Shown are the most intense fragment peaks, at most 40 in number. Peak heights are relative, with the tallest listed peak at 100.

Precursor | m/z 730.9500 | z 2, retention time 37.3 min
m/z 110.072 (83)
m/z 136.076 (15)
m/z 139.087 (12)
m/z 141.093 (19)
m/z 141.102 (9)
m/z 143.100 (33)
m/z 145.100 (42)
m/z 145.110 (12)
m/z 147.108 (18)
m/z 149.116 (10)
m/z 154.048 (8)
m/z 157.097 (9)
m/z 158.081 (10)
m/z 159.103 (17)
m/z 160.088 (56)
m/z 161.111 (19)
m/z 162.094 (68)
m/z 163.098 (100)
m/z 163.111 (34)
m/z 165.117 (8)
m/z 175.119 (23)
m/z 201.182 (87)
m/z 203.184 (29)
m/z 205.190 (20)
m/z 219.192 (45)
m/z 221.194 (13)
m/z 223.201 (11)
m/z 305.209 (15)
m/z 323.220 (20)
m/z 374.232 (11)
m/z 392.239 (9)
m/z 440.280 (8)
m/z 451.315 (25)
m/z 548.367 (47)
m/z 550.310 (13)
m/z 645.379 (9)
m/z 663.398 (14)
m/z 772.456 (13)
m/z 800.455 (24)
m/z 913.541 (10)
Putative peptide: [+304.2054]-SASLHLPK[+304.2054] - high
PTMs: an iTRAQ 8-plex tag on the N-terminus and an iTRAQ 8-plex tag on K8; Explained intensity: 25%; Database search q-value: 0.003; From protein: Alpha-1-antitrypsin (SERPINA1, P01009); Protein positions: 307-314
Explained peaks: 110.072 H immonium | 305.209 whole tag | 392.239 b1 | 451.315 y1 | 548.367 y2 | 550.310 b3 | 645.379 b4-H2O | 663.398 b4 | 772.456 a5 | 800.455 b5 | 913.541 b6

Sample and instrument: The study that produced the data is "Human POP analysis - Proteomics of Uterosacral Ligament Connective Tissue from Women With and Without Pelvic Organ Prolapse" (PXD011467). The sample was sourced from Homo sapiens. Recorded for this sample: material: uterosacral ligament connective tissue. Proteolytic enzyme: trypsin. Mass spectrometer: Q Exactive.